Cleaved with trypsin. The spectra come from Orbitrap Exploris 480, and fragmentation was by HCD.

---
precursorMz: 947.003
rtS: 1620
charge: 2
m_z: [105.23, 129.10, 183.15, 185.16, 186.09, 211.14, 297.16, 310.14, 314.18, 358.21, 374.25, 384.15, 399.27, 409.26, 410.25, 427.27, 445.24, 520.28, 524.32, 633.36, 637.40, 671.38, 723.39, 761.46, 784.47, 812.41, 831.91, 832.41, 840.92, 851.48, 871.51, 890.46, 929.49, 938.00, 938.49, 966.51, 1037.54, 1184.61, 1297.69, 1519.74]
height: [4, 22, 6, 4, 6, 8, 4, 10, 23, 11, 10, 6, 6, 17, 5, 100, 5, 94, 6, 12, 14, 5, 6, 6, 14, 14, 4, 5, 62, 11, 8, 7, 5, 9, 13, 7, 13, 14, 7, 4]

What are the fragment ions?
a2 (185.16); y3 (374.25); internal GPND (384.15); y6 (723.39); y14++ (812.41); y15-H2O++ (831.91); y15-NH3++ (832.41); y15++ (840.92); y7 (851.48); y16++ (890.46); p-H2O++ (938.00); p-NH3++ (938.49); y8 (966.51); y9 (1037.54); y10 (1184.61); y11 (1297.69); b14 (1519.74)

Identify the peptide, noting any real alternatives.
- LVGPNDLFADKSFDKAR | 99%

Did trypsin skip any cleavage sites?
2 in total, after K11 and K15.

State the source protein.
Fructose-1,6-bisphosphate aldolase/phosphatase (fbp, Q6M0F4, Methanococcus maripaludis), residues 304 to 320.